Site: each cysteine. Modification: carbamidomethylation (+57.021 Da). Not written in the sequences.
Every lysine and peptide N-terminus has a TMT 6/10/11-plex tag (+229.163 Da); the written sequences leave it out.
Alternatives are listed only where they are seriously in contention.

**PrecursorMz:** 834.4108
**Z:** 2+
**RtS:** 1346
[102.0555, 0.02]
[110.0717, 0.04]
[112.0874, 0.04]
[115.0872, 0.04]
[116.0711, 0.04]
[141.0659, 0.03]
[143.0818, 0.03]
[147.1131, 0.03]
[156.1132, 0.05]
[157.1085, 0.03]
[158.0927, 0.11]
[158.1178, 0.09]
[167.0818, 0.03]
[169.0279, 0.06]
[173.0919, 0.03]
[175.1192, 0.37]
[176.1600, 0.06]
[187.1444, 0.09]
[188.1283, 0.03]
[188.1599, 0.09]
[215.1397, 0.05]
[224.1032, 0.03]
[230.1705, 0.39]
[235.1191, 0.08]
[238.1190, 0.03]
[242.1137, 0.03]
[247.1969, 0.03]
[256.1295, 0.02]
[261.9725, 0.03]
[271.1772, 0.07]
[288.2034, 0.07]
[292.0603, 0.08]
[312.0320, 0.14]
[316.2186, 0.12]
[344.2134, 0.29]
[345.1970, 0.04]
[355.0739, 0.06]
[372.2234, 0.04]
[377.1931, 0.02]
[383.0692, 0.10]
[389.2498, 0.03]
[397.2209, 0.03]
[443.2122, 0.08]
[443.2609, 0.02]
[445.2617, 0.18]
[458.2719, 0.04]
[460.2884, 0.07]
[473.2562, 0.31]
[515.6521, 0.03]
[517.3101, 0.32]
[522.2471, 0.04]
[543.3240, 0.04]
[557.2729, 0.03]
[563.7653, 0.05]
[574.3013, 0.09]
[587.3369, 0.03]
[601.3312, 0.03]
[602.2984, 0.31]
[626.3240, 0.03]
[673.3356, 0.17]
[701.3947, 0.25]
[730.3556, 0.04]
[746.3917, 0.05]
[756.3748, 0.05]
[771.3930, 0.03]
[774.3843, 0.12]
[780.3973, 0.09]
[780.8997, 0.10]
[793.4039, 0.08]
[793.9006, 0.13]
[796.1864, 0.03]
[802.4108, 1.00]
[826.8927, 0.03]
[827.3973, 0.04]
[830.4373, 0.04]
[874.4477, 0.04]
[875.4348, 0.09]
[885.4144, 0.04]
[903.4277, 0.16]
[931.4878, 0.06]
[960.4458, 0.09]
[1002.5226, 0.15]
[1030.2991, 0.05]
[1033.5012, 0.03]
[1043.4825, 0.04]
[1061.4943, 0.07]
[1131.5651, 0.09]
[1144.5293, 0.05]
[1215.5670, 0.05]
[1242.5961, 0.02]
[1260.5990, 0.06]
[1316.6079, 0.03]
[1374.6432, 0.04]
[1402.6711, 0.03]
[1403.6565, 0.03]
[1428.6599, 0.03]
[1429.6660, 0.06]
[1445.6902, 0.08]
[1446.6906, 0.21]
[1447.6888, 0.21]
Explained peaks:
102.0555	Imm-E
112.0874	Imm-R-NH3
157.1085	y1-H2O
158.0927	y1-NH3
175.1192	y1
230.1705	tag ion
271.1772	y2-NH3
288.2034	y2
316.2186	a1
344.2134	b1
372.2234	y3-NH3
389.2498	y3
443.2609	y4-NH3
445.2617	a2
460.2884	y4
473.2562	b2
543.3240	y5-CH4SO
574.3013	a3
602.2984	b3
673.3356	b4
701.3947	y7-CH4SO
746.3917	a5
756.3748	b5-H2O
774.3843	b5
802.4108	parent-CH4SO^2+
830.4373	y8-CH4SO
875.4348	a6
885.4144	b6-H2O
903.4277	b6
931.4878	y9-CH4SO
960.4458	b7
1002.5226	y10-CH4SO
1033.5012	a8
1043.4825	b8-H2O
1061.4943	b8
1131.5651	y11-CH4SO
1144.5293	b9-CH4SO
1215.5670	b10-CH4SO
Hits:
1. NEEATEGTM[Oxidation]ATLR (99%)
Modifications: oxidation on M9
Formula: C64[13C]4H115N18[15N]O27S
Calculated monoisotopic mass: 1666.8035 Da
Mass error: +2.1 ppm
Matched intensity: 59%
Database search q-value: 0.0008
Species: Mus musculus
Observed mass: 1666.807 Da

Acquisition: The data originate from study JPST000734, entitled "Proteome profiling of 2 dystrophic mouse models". The material is from Mus musculus. Experimental condition: strain: C57BL/6 background; material: tibialis anterior muscle; health: mixed: healthy and Duchenne muscular dystrophy models; time: 80 weeks of age; multiplexed genotypes: wild type, mdx, mdx52 (3 mice each); fraction: IEF fraction 30. Proteolysis: trypsin. Spectra were acquired by HCD fragmentation; the instrument was Q Exactive.